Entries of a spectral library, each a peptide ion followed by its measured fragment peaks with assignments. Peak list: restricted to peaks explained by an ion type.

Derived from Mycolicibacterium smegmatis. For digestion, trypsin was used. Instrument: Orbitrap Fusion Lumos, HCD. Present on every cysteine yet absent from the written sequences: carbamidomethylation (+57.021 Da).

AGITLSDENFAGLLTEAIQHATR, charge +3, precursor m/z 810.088
```
187.143 / 28 [internal IT-CO]
197.127 / 17 [internal IT-H2O]
215.138 / 23 [internal IT]
242.148 / 14 [b3]
325.186 / 46 [b4-H2O]
343.196 / 27 [b4]
438.269 / 12 [b5-H2O]
484.260 / 42 [y4]
612.318 / 22 [y5]
796.437 / 25 [y7]
821.436 / 25 [y15++]
885.948 / 15 [y16++]
925.483 / 26 [y8]
943.463 / 18 [y17++]
986.985 / 100 [y18++]
1026.525 / 73 [y9]
1043.526 / 30 [y19++]
1094.050 / 25 [y20++]
1139.613 / 62 [y10]
1309.714 / 32 [y12]
1380.750 / 22 [y13]
```
Certainty: 0.99

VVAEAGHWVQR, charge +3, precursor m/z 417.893
```
171.148 / 100 [a2]
173.091 / 28 [internal AE-CO]
175.118 / 29 [y1]
195.087 / 11 [internal GH]
199.143 / 22 [b2]
201.086 / 31 [internal AE]
266.123 / 9 [internal AGH]
272.123 / 5 [internal AEA]
286.151 / 6 [y2-NH3]
303.176 / 14 [y2]
363.195 / 39 [y5++]
391.705 / 21 [y6++]
402.245 / 32 [y3]
427.223 / 36 [y7++]
482.739 / 22 [y8-H2O++]
527.263 / 44 [y9++]
576.796 / 8 [y10++]
588.323 / 83 [y4]
725.381 / 15 [y5]
782.401 / 28 [y6]
853.438 / 39 [y7]
982.479 / 8 [y8]
```
Certainty: 0.99

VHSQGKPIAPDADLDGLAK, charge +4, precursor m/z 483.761
```
201.122 / 21 [y2-NH3]
218.149 / 30 [y2]
237.133 / 64 [b2]
308.685 / 14 [y6++]
324.164 / 13 [b3]
388.254 / 53 [y4]
399.150 / 25 [internal PDAD]
459.759 / 61 [b9++]
503.280 / 100 [y5]
616.363 / 56 [y6]
731.389 / 36 [y7]
802.421 / 19 [y8]
848.442 / 9 [y17++]
```
Certainty: 0.99

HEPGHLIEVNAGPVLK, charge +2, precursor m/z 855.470
```
147.112 / 4 [y1]
239.113 / 34 [a2]
249.097 / 34 [b2-H2O]
260.195 / 16 [y2]
267.107 / 100 [b2]
292.139 / 16 [internal PGH]
405.223 / 19 [internal PGHL]
456.317 / 10 [y4]
457.226 / 5 [b8++]
513.338 / 12 [y5]
518.305 / 6 [internal PGHLI]
563.786 / 6 [b10++]
584.372 / 10 [y6]
627.810 / 12 [b12++]
645.380 / 13 [y12++]
671.324 / 10 [b6]
698.417 / 11 [y7]
722.416 / 53 [y14++]
722.918 / 57 [y14++ M+1]
725.870 / 10 [b14++]
778.433 / 9 [y15-NH3++]
797.485 / 11 [y8]
846.956 / 6 [precursor-NH3++]
926.526 / 25 [y9]
1039.612 / 27 [y10]
1152.693 / 18 [y11]
1197.601 / 6 [b11]
1254.614 / 7 [b12]
1443.824 / 64 [y14]
```
Certainty: 0.99